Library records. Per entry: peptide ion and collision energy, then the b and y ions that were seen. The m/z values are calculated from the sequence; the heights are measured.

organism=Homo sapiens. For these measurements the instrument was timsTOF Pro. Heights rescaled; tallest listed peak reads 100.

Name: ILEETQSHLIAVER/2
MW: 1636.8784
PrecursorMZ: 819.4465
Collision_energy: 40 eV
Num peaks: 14
356.218 28 b3
474.267 30 y4
586.308 58 b5
587.351 100 y5
700.435 80 y6
714.367 26 b6
801.399 84 b7
837.494 29 y7
924.526 67 y8
938.458 42 b8
1051.542 49 b9
1052.585 92 y9
1153.632 34 y10
1524.802 13 y13

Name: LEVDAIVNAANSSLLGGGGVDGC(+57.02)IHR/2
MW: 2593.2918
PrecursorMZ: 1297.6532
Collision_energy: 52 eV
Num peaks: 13
243.134 17 b2
528.266 49 b5
641.350 50 b6
642.314 51 y5
740.419 50 b7
757.341 83 y6
925.499 17 b9
1027.474 36 y10
1084.495 100 y11
1110.579 30 b11
1197.611 36 b12
1484.727 80 y15
1669.807 33 y17

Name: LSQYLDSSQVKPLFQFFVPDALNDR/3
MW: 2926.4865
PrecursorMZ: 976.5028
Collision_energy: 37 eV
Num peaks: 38
329.182 13 b3
400.698 67 y7^2
404.189 26 y3
450.233 4 y8^2
492.245 16 b4
523.767 26 y9^2
588.310 18 y5
605.329 17 b5
661.330 26 y11^2
703.337 17 y6
720.356 27 b6
734.865 17 y12^2
800.390 100 y7
803.927 11 b14^2
807.388 8 b7
839.933 25 y14^2
867.957 21 b15^2
894.420 8 b8
899.458 21 y8
903.981 22 y15^2
941.491 8 b16^2
953.515 17 y16^2
1015.025 25 b17^2
1017.544 22 y17^2
1046.526 19 y9
1061.060 17 y18^2
1064.559 21 b18^2
1104.576 34 y19^2
1121.547 17 b10
1162.089 21 y20^2
1193.595 23 y10
1206.118 11 b21^2
1218.632 22 y21^2
1300.163 22 y22^2
1319.681 20 b23^2
1321.654 8 y11
1459.779 17 b13
1606.848 15 b14